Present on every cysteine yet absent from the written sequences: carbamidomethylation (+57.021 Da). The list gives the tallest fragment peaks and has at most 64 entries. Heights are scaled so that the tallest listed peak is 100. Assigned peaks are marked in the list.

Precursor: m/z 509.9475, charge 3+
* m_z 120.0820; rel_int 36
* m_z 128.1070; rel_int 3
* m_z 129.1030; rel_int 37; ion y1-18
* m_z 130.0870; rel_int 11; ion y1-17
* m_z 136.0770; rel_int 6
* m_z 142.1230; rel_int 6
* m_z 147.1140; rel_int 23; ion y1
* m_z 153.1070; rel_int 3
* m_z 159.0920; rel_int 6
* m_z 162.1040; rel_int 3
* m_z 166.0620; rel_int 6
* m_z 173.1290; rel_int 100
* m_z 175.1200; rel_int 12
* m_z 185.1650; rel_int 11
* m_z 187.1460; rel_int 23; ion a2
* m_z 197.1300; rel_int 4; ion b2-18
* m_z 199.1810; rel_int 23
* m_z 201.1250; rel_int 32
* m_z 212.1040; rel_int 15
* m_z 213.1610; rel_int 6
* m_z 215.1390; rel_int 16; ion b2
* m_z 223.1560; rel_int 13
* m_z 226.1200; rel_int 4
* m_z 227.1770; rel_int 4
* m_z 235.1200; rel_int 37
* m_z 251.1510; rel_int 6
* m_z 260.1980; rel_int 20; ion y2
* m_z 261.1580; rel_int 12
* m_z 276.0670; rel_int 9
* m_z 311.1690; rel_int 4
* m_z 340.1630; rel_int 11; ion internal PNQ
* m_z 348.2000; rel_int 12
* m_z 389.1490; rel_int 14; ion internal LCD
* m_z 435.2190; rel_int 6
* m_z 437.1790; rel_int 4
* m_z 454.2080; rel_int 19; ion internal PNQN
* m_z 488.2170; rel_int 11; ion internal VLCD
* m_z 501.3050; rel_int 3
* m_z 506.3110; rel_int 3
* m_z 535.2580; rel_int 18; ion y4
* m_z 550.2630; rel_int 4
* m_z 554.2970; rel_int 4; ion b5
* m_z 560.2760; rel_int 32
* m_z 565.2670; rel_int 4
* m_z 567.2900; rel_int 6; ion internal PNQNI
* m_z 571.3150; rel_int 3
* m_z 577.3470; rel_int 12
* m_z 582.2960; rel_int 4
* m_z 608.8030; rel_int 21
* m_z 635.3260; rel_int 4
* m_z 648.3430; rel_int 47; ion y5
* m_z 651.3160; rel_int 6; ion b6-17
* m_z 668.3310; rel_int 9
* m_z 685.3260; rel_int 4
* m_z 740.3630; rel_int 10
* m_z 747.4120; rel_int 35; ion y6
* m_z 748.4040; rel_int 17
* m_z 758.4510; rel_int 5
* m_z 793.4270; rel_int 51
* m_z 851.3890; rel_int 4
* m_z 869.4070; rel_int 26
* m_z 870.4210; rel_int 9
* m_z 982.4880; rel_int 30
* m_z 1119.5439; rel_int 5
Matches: {"ITPNQNIVLCDIK": 0.99}
Molecular formula: C66H114N18O21S | Error: +5.2 ppm

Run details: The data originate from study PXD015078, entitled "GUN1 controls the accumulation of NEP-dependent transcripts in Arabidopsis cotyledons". The material is from Arabidopsis thaliana. Enzyme used for proteolysis: trypsin. The mass spectrometer used for acquisition was Q Exactive.